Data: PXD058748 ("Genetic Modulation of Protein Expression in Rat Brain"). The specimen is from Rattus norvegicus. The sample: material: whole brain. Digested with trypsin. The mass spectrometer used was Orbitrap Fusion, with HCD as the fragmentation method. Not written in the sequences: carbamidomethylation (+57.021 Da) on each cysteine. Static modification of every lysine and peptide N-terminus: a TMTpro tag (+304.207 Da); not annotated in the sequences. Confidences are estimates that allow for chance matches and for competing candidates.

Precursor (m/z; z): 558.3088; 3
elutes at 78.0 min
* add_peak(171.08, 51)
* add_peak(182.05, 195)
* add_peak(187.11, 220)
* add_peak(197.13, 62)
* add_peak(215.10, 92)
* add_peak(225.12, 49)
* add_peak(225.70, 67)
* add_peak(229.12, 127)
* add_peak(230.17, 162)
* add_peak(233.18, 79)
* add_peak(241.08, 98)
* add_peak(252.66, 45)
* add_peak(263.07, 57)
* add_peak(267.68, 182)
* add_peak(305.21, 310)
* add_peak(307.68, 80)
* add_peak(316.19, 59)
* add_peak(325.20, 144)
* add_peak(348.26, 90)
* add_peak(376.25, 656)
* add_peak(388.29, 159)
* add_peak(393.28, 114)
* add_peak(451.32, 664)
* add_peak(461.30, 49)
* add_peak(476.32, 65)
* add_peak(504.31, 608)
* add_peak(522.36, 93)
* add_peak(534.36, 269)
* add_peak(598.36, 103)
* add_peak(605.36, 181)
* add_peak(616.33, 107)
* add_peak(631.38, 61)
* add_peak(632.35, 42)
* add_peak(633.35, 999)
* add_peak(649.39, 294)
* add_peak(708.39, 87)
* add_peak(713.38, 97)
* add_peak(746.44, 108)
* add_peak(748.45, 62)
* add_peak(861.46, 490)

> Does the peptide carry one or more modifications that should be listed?
Yes, report oxidation on M8.

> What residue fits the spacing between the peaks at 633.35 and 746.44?
The gap is 113.09, which matches leucine or isoleucine (L/I), residue mass 113.08.

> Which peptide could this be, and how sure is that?
- AQELDVDM[Oxidation]K, probability 99%

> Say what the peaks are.
DV-CO internal = 187.11; DV internal = 215.10; LD internal = 229.12; DM[Oxidation] internal = 263.07; whole tag = 305.21; a1 = 348.26; b1 = 376.25; y1 = 451.32; a2 = 476.32; b2 = 504.31; y2-CH4SO = 534.36; y2 = 598.36; a3 = 605.36; b3-NH3 = 616.33; b3 = 633.35; y3-CH4SO = 649.39; y3 = 713.38; b4 = 746.44; y4-CH4SO = 748.45; b5 = 861.46

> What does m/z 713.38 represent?
Ion: y3. m/z: 713.38. Corresponds to the last 3 residues (DMK), charge 1+.

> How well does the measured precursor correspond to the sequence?
That is an error of +2.8 ppm, since the calculated m/z is 558.3072.